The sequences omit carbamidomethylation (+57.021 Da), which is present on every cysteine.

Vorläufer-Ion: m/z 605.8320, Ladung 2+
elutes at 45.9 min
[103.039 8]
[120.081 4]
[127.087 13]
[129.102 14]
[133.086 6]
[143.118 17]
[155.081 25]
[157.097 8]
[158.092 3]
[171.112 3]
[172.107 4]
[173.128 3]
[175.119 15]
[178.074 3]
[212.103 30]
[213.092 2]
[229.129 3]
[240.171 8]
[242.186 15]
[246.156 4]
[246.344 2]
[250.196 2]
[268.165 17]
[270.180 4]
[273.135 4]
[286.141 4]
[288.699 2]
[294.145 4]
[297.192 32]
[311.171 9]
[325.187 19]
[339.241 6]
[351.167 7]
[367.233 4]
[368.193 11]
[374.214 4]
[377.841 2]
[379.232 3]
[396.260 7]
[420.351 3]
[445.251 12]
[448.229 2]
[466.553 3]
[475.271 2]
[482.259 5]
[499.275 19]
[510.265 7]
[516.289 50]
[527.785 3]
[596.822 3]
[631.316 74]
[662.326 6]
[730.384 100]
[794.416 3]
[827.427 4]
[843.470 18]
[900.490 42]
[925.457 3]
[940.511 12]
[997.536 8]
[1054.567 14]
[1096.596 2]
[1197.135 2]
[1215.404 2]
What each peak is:
175.119	y1+
246.156	y2+
374.214	y3+
445.251	y4+
516.289	y5+
631.316	y6+
730.384	y7+
843.470	y8+
900.490	y9+
997.536	y10+
499.275	y10++
1054.567	y11+
527.785	y11++
157.097	b1+
311.171	b3+
368.193	b4+
158.092	y1-NH3+
229.129	y2-NH3+
129.102	a1+
596.822	p-H2O++
127.087	int GP-CO
143.118	int GL-CO
155.081	int GP
171.112	int GL
212.103	int GPG
268.165	int PGL
270.180	int GLV
286.141	int VDA
325.187	int GPGL
367.233	int PGLV
482.259	int PGLVD
Top candidate: (+43.01)-LGPGLVDAAQAR
Match confidence: very strong, 99%
Modifications: carbamylation on the N-terminus; Theoretical neutral mass: 1209.6466 Da; Precursor mass error: +2.4 ppm; Intensity explained: 76%; Bond coverage: 11 of 11; Protein match: Amine oxidase [copper-containing] 3 (AOC3, Q16853); Measured neutral mass: 1209.649 Da

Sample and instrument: Sample source (organism): Homo sapiens. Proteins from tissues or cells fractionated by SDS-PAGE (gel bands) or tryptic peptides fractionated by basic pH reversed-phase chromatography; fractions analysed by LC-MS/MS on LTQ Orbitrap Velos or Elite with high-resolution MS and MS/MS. Recorded for this sample: clinical group: histologically normal; time: adult; material: esophagus; extract: basic reversed-phase peptide fractionation; method: basic reversed-phase fractionation, LTQ Orbitrap Velos; fraction: 10. Peptides were generated by digestion with trypsin. Fragmented using HCD.